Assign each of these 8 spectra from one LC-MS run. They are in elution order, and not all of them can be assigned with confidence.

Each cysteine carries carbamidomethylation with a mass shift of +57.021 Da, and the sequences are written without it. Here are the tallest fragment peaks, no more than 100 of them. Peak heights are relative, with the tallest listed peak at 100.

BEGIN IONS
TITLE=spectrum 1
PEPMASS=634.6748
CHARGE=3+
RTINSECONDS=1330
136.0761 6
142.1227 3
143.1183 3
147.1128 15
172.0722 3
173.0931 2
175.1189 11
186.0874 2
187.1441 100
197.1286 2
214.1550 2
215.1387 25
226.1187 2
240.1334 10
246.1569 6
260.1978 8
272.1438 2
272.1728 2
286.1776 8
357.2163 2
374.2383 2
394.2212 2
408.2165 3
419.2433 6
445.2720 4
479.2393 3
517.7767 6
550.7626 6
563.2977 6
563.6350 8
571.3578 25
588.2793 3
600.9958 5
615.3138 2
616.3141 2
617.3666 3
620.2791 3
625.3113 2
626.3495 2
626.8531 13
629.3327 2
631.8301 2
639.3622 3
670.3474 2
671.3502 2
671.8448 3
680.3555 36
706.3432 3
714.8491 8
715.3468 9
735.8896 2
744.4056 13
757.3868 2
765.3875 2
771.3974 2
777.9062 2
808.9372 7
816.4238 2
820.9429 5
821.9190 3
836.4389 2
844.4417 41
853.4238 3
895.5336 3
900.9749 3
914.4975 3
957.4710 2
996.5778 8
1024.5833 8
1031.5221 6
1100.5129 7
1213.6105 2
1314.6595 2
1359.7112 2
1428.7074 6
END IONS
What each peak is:
| m/z | ion |
|---|---|
| 187.1441 | a2+ |
| 844.4417 | y15++ |
| 680.3555 | y12++ |
| 215.1387 | b2+ |
| 147.1128 | y1+ |
| 744.4056 | y13++ |
| 260.1978 | y2+ |
| 563.6350 | y15+++ isotope |
| 286.1776 | b3+ |
| 808.9372 | y14++ |
| 563.2977 | y15+++ |
| 1031.5221 | y9-H2O+ |
| 600.9958 | y16+++ |
| 445.2720 | y4+ |
| 900.9749 | y16++ |
| 821.9190 | b15++ |
| 671.8448 | y12-NH3++ |
| 617.3666 | y6+ |
| 1359.7112 | y12+ |
| 186.0874 | int AN |
| 735.8896 | y13-NH3++ |
| 671.3502 | y12-H2O++ |
| 197.1286 | b2-H2O+ |
| 631.8301 | y11++ |
| 374.2383 | y3+ |
| 357.2163 | y3-NH3+ |
| 173.0931 | int TA |
Proposed sequence: TIAEKPGRW[Oxidation]TETAANIK
Estimated confidence: likely
Other candidates: -

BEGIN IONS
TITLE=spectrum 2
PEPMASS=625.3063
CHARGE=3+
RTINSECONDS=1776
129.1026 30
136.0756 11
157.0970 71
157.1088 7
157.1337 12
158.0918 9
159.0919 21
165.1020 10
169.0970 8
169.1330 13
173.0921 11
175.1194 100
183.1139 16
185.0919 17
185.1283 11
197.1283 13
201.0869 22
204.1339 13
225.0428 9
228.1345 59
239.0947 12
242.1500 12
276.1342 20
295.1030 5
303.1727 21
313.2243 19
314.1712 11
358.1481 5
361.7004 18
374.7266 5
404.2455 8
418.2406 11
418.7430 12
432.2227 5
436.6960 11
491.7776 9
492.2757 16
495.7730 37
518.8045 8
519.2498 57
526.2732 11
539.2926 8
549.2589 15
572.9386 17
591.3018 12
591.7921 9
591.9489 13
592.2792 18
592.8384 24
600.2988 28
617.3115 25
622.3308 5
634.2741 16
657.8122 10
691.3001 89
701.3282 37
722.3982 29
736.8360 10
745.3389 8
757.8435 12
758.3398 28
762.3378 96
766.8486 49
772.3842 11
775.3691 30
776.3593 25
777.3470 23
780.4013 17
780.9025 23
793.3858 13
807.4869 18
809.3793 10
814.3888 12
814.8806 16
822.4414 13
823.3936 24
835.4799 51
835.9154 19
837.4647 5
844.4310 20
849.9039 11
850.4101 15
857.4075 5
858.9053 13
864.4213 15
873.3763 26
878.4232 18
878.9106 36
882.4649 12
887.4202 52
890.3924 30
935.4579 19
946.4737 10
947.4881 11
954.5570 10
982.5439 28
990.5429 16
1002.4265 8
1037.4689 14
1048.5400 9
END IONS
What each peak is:
| m/z | ion |
|---|---|
| 175.1194 | y1+ |
| 157.0970 | b2+ |
| 228.1345 | b3+ |
| 887.4202 | y15++ |
| 766.8486 | y12++ |
| 701.3282 | y11++ |
| 878.9106 | y15-NH3++ |
| 890.3924 | b9+ |
| 129.1026 | a2+ |
| 600.2988 | y9++ |
| 758.3398 | y12-NH3++ |
| 823.3936 | y13++ |
| 878.4232 | y15-H2O++ |
| 592.2792 | y15+++ isotope |
| 572.9386 | y14+++ |
| 814.8806 | y13-NH3++ |
| 850.4101 | b15++ isotope |
| 549.2589 | y13+++ |
| 858.9053 | y14++ |
| 591.9489 | y15+++ |
| 242.1500 | int GAL |
| 757.8435 | y12-H2O++ |
| 814.3888 | y13-H2O++ |
| 849.9039 | b15++ |
| 136.0756 | imm(Y) |
| 657.8122 | y10++ |
| 591.7921 | y9-NH3++ |
| 158.0918 | y1-NH3+ |
| 157.1088 | y1-H2O+ |
Proposed sequence: VGALMSDSERGEFYRR at M+1
Estimated confidence: near certain
Other candidates: -
Calculated monoisotopic mass: 1871.8948 Da | Backbone bonds with an ion: 9 of 15 | From protein: Mannosylglycerate hydrolase MGH1-like glycoside hydrolase domain-containing protein (FRAAL5698, Q0RDY6) | Position in protein: 137-152 | Protein's organism: Frankia alni

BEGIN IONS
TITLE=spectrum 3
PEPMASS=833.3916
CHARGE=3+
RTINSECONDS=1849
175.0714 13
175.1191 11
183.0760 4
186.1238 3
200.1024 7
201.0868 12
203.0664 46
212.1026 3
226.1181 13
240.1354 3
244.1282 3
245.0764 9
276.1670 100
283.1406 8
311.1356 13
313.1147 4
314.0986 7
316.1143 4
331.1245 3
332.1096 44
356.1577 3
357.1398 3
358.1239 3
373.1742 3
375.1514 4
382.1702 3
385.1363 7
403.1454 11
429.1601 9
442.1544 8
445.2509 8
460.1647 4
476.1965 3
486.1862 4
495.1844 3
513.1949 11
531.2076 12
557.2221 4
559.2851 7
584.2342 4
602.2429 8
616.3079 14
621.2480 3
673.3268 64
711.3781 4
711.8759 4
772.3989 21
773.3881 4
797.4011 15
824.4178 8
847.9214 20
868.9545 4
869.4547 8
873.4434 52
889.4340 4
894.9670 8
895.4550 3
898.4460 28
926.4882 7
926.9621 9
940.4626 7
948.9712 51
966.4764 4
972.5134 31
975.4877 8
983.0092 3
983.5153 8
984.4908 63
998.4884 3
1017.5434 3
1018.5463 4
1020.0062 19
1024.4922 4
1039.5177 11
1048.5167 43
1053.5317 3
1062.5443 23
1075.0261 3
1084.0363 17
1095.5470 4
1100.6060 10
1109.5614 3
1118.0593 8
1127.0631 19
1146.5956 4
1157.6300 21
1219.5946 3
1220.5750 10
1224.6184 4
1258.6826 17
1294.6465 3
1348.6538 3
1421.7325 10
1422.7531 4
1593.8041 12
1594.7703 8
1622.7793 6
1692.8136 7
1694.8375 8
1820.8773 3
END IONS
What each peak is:
| m/z | ion |
|---|---|
| 276.1670 | y2+ |
| 673.3268 | y7+ |
| 984.4908 | y20++ |
| 873.4434 | y9+ |
| 948.9712 | y19++ |
| 203.0664 | b2+ |
| 332.1096 | b3+ |
| 1048.5167 | y22++ |
| 972.5134 | y10+ |
| 898.4460 | y18++ |
| 1157.6300 | y12+ |
| 772.3989 | y8+ |
| 847.9214 | y17++ |
| 1020.0062 | y21++ |
| 1258.6826 | y13+ |
| 1084.0363 | y23++ |
| 797.4011 | y16++ |
| 616.3079 | y6+ |
| 226.1181 | int GPA |
| 175.0714 | a2+ |
| 531.2076 | b6+ |
| 201.0868 | int EA |
| 403.1454 | b4+ |
| 175.1191 | y1+ |
| 1039.5177 | y22-H2O++ |
| 513.1949 | b6-H2O+ |
| 1100.6060 | y11+ |
| 1421.7325 | y14+ |
| 245.0764 | int DE |
| 283.1406 | int GGPA |
| 975.4877 | y20-H2O++ |
| 442.1544 | b5-H2O+ |
| 1694.8375 | y17+ |
| 602.2429 | b7+ |
| 940.4626 | y19-NH3++ |
| 200.1024 | int AGA |
| 559.2851 | y5+ |
| 385.1363 | b4-H2O+ |
| 314.0986 | b3-H2O+ |
| 711.8759 | y14++ isotope |
| 584.2342 | b7-H2O+ |
| 889.4340 | y18-H2O++ |
| 460.1647 | b5+ |
| 375.1514 | a4+ |
| 711.3781 | y14++ |
| 183.0760 | int EA-H2O |
| 316.1143 | int DEA |
| 186.1238 | int GK |
| 244.1282 | int AAT |
| 1075.0261 | y23-H2O++ |
| 212.1026 | int GGP |
Proposed sequence: SDEAGAATTTGDYTGKVTVGGPADTR
Estimated confidence: near certain
Other candidates: -
Calculated monoisotopic mass: 2497.1569 Da | Backbone bonds with an ion: 21 of 25 | From protein: Zn-dependent hydrolase (FRAAL4596, Q0RGZ7) | Position in protein: 6-31 | Protein's organism: Frankia alni

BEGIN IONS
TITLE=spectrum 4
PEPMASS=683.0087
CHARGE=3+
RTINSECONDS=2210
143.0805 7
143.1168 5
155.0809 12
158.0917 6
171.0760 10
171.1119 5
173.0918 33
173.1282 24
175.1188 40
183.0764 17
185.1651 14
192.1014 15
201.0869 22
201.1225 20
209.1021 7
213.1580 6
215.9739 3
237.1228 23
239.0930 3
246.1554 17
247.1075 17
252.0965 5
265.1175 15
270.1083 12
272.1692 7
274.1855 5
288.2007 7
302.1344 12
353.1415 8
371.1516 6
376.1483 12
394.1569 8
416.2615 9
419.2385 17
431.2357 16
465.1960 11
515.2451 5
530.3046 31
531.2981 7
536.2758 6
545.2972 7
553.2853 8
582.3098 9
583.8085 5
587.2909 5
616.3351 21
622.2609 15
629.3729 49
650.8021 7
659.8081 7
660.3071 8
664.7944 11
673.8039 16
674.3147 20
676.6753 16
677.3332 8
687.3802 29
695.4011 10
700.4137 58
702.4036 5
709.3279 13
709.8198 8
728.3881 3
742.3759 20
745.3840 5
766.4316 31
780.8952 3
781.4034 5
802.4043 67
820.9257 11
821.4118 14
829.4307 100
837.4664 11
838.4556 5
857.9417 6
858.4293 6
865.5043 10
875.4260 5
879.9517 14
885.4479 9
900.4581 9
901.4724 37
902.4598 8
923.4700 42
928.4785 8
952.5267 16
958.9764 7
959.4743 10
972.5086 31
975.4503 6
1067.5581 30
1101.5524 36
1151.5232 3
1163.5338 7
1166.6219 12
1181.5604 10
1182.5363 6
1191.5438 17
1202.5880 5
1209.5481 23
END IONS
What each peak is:
| m/z | ion |
|---|---|
| 829.4307 | y15++ |
| 700.4137 | y7+ |
| 629.3729 | y6+ |
| 923.4700 | y17++ |
| 175.1188 | y1+ |
| 173.0918 | a2+ |
| 530.3046 | y5+ |
| 1209.5481 | b11+ |
| 201.0869 | b2+ |
| 1191.5438 | b11-H2O+ |
| 246.1554 | y2+ |
| 419.2385 | y8++ |
| 183.0764 | b2-H2O+ |
| 673.8039 | b12++ |
| 676.6753 | precursor-H2O+++ |
| 431.2357 | y4+ |
| 879.9517 | y16++ |
| 709.3279 | b13++ |
| 270.1083 | b3-H2O+ |
| 837.4664 | y8+ |
| 820.9257 | y15-NH3++ |
| 1181.5604 | a11+ |
| 209.1021 | int AH |
| 371.1516 | b4-H2O+ |
| 158.0917 | y1-NH3+ |
| 975.4503 | b9+ |
| 143.1168 | int AV-CO |
| 587.2909 | int PAFRD |
| 171.1119 | int AV |
| 781.4034 | y14++ isotope |
| 745.3840 | y13++ |
| 780.8952 | y14++ |
Proposed sequence: EASTPAFRDYAHAVVANAR at M+1
Estimated confidence: near certain
Other candidates: -
Calculated monoisotopic mass: 2045.0079 Da | Backbone bonds with an ion: 13 of 18 | From protein: Serine hydroxymethyltransferase (glyA, Q0RRM8) | Position in protein: 277-295 | Protein's organism: Frankia alni

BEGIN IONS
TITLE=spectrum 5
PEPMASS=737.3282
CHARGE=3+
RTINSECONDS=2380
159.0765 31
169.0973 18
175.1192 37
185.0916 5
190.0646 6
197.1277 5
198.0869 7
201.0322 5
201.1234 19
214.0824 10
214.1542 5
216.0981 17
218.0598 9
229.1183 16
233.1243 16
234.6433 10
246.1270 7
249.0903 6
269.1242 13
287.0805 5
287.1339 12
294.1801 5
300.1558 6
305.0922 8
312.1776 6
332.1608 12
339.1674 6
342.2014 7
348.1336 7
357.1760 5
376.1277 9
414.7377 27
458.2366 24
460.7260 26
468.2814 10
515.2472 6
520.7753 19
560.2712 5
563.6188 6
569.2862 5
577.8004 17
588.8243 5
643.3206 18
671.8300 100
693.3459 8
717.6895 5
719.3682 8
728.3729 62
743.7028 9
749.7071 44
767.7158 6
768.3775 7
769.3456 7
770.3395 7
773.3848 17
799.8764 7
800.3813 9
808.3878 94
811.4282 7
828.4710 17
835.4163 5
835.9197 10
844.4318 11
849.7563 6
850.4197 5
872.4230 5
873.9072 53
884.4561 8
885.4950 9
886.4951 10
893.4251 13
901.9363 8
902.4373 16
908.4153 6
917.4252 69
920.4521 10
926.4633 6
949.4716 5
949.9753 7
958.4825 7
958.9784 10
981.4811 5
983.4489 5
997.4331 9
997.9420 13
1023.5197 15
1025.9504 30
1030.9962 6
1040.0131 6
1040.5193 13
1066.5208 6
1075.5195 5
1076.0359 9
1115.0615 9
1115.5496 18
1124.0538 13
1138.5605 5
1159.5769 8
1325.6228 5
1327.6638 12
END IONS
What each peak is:
| m/z | ion |
|---|---|
| 671.8300 | y12++ |
| 808.3878 | y14++ |
| 917.4252 | y16++ |
| 728.3729 | y13++ |
| 873.9072 | y15++ |
| 175.1192 | y1+ |
| 159.0765 | b2+ |
| 1025.9504 | y18++ |
| 414.7377 | y7++ |
| 458.2366 | y4+ |
| 520.7753 | y9++ |
| 643.3206 | y11++ |
| 828.4710 | y7+ |
| 577.8004 | y10++ |
| 216.0981 | b3+ |
| 1023.5197 | y9-NH3+ |
| 997.9420 | y17++ isotope |
| 287.1339 | y2-NH3+ |
| 218.0598 | int GC |
| 800.3813 | y14-NH3++ isotope |
| 376.1277 | b4+ |
| 997.4331 | y17++ |
| 305.0922 | int GCS |
| 719.3682 | y13-H2O++ |
| 799.8764 | y14-NH3++ |
| 198.0869 | b3-H2O+ |
| 348.1336 | a4+ |
| 908.4153 | y16-H2O++ |
| 926.4633 | y8-NH3+ |
| 190.0646 | int GC-CO |
| 287.0805 | int GCS-H2O |
| 1325.6228 | y12-NH3+ |
| 569.2862 | y10-NH3++ |
Proposed sequence: SAGCSMCLGMNPDTLRPGER at M+1
Estimated confidence: near certain
Other candidates: -
Calculated monoisotopic mass: 2207.9544 Da | Backbone bonds with an ion: 13 of 19 | From protein: 3-isopropylmalate dehydratase large subunit (leuC, Q0RDK7) | Position in protein: 404-423 | Protein's organism: Frankia alni

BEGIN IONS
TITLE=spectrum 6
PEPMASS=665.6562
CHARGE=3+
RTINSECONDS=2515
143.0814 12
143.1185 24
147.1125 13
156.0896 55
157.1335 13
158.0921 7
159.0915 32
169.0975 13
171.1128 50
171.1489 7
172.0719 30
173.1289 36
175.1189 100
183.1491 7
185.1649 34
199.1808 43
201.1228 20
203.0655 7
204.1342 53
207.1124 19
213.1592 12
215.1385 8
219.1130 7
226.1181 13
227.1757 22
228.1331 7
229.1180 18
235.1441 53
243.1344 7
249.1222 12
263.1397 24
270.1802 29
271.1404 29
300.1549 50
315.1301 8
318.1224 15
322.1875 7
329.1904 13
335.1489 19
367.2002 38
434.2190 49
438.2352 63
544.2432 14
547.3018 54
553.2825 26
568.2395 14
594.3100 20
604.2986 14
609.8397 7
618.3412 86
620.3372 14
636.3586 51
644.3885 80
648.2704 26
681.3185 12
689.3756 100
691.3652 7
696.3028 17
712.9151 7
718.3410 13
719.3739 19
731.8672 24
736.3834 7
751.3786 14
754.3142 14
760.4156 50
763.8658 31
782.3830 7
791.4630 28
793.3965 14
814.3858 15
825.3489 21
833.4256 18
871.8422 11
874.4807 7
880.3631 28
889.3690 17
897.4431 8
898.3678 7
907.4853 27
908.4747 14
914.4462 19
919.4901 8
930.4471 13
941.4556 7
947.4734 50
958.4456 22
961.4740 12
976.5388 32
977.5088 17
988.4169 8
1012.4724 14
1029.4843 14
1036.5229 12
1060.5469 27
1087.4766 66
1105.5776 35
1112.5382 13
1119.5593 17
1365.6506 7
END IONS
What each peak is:
| m/z | ion |
|---|---|
| 175.1189 | y1+ |
| 689.3756 | y6+ |
| 618.3412 | y5+ |
| 1087.4766 | b11+ |
| 547.3018 | y4+ |
| 235.1441 | a2+ |
| 760.4156 | y7+ |
| 434.2190 | y3+ |
| 907.4853 | y8+ |
| 263.1397 | b2+ |
| 958.4456 | b10+ |
| 335.1489 | y2+ |
| 318.1224 | y2-NH3+ |
| 544.2432 | b11++ |
| 930.4471 | a10+ |
| 1036.5229 | y9+ |
| 158.0921 | y1-NH3+ |
| 1365.6506 | y13+ |
Proposed sequence: VYATGHSNGAEFAAALVCR at M+1
Estimated confidence: near certain
Other candidates: -
Calculated monoisotopic mass: 1992.9476 Da | Backbone bonds with an ion: 11 of 18 | From protein: Esterase/lipase/thioesterase (FRAAL1962, Q0RPC1) | Position in protein: 161-179 | Protein's organism: Frankia alni

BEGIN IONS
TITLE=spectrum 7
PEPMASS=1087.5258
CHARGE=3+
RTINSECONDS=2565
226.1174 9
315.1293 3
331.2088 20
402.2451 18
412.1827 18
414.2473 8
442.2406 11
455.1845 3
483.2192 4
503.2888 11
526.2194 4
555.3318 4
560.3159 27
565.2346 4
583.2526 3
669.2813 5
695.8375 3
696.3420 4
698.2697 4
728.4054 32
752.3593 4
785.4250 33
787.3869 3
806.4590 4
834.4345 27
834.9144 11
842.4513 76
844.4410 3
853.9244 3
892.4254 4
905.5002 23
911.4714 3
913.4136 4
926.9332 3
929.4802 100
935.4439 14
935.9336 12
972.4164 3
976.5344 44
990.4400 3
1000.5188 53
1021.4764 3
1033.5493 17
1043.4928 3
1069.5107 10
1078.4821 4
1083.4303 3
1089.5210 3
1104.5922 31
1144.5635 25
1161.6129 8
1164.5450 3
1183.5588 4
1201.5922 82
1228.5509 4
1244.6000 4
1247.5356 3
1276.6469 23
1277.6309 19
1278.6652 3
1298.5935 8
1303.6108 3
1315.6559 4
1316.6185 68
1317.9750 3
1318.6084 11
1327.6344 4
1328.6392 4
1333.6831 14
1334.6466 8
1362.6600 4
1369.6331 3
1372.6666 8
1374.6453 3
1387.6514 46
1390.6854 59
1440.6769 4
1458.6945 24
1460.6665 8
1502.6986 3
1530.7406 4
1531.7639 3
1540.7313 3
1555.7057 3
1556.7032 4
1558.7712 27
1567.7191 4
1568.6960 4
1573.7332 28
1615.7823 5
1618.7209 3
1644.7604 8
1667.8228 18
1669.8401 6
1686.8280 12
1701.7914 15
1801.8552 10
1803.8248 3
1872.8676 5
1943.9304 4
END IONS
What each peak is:
| m/z | ion |
|---|---|
| 929.4802 | y11+ |
| 1201.5922 | y15+ |
| 842.4513 | y10+ |
| 1316.6185 | y16+ |
| 1390.6854 | b16+ |
| 1000.5188 | y12+ |
| 1387.6514 | y17+ |
| 976.5344 | b10+ |
| 785.4250 | y9+ |
| 728.4054 | y8+ |
| 1104.5922 | b12+ |
| 1573.7332 | y19+ |
| 1558.7712 | b18+ |
| 560.3159 | y6+ |
| 1144.5635 | y14+ |
| 1458.6945 | y18+ |
| 905.5002 | b9+ |
| 1276.6469 | b14+ |
| 331.2088 | y3+ |
| 402.2451 | y4+ |
| 412.1827 | int PAGAD |
| 1033.5493 | b11+ |
| 1701.7914 | y21+ |
| 1333.6831 | b15+ |
| 935.4439 | y23++ |
| 1686.8280 | b20+ |
| 834.9144 | b20-H2O++ |
| 442.2406 | b4+ |
| 503.2888 | y5+ |
| 1801.8552 | b21+ |
| 226.1174 | int GPA |
| 1161.6129 | b13+ |
| 1644.7604 | y20+ |
| 414.2473 | a4+ |
| 1298.5935 | y16-H2O+ |
| 1372.6666 | b16-H2O+ |
| 1615.7823 | b19+ |
| 892.4254 | b21-H2O++ |
| 1556.7032 | y19-NH3+ |
| 1315.6559 | b15-H2O+ |
| 555.3318 | b5+ |
| 1078.4821 | y27++ |
| 696.3420 | b16++ isotope |
| 1943.9304 | b23+ |
| 483.2192 | int PAGADA |
| 1440.6769 | y18-H2O+ |
| 926.9332 | y23-NH3++ |
| 1369.6331 | y17-H2O+ |
| 1555.7057 | y19-H2O+ |
| 1502.6986 | y36++ |
| 695.8375 | b16++ |
| 315.1293 | int AGAD |
| 911.4714 | y11-H2O+ |
Proposed sequence: LAAWLAAHAAGAGDGGPAGADAADGGSASGGPAGTAGVR at M+1
Estimated confidence: near certain
Other candidates: -
Calculated monoisotopic mass: 3258.5402 Da | Backbone bonds with an ion: 28 of 38 | From protein: Aminoglycoside phosphotransferase domain-containing protein (FRAAL5329, Q0REZ0) | Position in protein: 16-54 | Protein's organism: Frankia alni

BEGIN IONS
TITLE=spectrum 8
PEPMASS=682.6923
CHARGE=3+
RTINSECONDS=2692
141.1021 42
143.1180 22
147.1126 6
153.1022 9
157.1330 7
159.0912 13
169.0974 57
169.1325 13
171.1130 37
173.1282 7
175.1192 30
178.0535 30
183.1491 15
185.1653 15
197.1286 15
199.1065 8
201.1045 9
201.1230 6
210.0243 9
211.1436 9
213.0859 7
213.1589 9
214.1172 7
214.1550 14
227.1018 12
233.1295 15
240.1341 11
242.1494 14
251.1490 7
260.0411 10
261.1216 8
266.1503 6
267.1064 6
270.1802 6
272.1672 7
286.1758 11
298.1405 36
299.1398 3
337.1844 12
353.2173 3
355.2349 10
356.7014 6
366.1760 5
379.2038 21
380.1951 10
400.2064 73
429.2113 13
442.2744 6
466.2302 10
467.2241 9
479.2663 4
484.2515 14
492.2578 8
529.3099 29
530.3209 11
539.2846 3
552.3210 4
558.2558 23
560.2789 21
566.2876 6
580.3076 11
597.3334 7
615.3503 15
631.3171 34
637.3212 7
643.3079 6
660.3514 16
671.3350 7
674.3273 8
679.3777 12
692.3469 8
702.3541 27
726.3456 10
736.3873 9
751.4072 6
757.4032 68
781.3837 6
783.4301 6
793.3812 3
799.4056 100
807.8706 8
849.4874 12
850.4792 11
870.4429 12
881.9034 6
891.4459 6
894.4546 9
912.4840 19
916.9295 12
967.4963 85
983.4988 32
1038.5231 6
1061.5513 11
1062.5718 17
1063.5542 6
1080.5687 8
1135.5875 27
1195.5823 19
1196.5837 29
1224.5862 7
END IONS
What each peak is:
| m/z | ion |
|---|---|
| 757.4032 | y7+ |
| 171.1130 | b2+ |
| 983.4988 | y9+ |
| 175.1192 | y1+ |
| 1196.5837 | y11+ isotope |
| 529.3099 | y5+ |
| 143.1180 | a2+ |
| 379.2038 | y7++ |
| 1195.5823 | y11+ |
| 660.3514 | y6+ |
| 849.4874 | b8+ |
| 1061.5513 | b10+ |
| 380.1951 | int EHL |
| 153.1022 | b2-H2O+ |
| 736.3873 | b7+ |
| 467.2241 | int TVEH |
| 492.2578 | y9++ |
| 442.2744 | y4+ |
| 270.1802 | b3+ |
| 366.1760 | int VEH |
| 353.2173 | b4-H2O+ |
Proposed sequence: VAVTVEHLPDPEPMSGPIR at M+2
Estimated confidence: near certain
Other candidates: -
Calculated monoisotopic mass: 2043.0459 Da | Backbone bonds with an ion: 10 of 18 | From protein: Chromosomal replication initiator protein DnaA (dnaA, Q0RUQ4) | Position in protein: 96-114 | Protein's organism: Frankia alni

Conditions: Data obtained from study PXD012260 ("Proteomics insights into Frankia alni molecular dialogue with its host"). Sample: Frankia alni ACN14a. The sample: strain: ACN14a. Peptides were generated by digestion with trypsin. What were the spectra measured on? Q Exactive.